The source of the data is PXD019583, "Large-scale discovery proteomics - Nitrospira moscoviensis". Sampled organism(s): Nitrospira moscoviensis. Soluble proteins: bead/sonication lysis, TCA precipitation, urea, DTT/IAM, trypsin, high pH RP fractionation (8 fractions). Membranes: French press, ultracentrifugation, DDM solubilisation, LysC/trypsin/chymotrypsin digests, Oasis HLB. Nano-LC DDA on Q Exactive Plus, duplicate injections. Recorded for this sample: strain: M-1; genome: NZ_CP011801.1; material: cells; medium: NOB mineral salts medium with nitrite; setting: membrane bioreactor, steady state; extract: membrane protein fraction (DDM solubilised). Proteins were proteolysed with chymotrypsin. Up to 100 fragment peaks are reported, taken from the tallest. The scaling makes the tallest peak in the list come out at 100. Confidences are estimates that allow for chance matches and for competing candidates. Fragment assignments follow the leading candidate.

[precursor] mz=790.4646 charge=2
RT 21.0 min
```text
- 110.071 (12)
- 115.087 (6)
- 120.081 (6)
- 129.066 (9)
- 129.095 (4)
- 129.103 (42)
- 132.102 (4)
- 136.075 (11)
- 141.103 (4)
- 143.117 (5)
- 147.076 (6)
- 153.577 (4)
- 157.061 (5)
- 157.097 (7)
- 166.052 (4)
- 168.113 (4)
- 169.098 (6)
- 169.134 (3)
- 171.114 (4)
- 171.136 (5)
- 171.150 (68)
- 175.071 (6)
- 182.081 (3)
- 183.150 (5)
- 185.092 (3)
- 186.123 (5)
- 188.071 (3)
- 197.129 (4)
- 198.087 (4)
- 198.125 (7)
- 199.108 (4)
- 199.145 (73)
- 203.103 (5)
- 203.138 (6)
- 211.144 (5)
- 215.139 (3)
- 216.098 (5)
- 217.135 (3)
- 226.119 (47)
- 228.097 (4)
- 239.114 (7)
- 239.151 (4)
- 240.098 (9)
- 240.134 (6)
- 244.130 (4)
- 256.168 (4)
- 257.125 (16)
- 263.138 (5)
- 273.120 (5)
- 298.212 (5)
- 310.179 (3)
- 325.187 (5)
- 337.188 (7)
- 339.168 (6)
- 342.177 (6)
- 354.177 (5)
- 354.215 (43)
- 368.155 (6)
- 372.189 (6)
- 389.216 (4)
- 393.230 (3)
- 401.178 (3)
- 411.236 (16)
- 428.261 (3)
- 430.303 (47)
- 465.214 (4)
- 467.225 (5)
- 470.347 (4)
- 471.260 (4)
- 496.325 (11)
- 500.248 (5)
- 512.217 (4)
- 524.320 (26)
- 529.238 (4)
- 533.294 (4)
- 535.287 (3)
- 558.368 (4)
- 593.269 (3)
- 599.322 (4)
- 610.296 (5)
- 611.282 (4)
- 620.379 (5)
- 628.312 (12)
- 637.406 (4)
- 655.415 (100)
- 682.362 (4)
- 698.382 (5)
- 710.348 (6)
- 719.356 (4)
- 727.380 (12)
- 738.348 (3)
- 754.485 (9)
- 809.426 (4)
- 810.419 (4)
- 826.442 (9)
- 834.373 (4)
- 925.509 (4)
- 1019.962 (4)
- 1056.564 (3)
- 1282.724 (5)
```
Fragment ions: 655.415 = y6 | 199.145 = b2 | 171.150 = a2 | 226.119 = internal-VGS-H2O | 430.303 = y4 | 354.215 = internal-PQK | 524.320 = internal-PQKGL | 411.236 = internal-PQKG | 826.442 = b8 | 754.485 = y7 | 372.189 = internal-VGSQ | 325.187 = internal-QVP | 298.212 = b3 | 1282.724 = y12 | 698.382 = b7 | 273.120 = internal-GSQ | 132.102 = y1 | 244.130 = internal-VGS | 925.509 = b9 | 256.168 = internal-VVG | 809.426 = b8-NH3 | 558.368 = y5 | 401.178 = internal-GSQQ
Suggested sequence: VVVGSQQQVPQKGLL
Assignment confidence: almost certain, 99%
Lower-ranked matches: none close
Modified residues: none
Calculated monoisotopic mass: 1578.9093 Da
Bond coverage: 8 of 14
Protein: Transporter (NITMOv2_1616, A0A0K2GAS0)
Organism: Nitrospira moscoviensis
Measured neutral mass: 1578.915 Da
Residues the ladder does not order: G4-Q7, K12-L14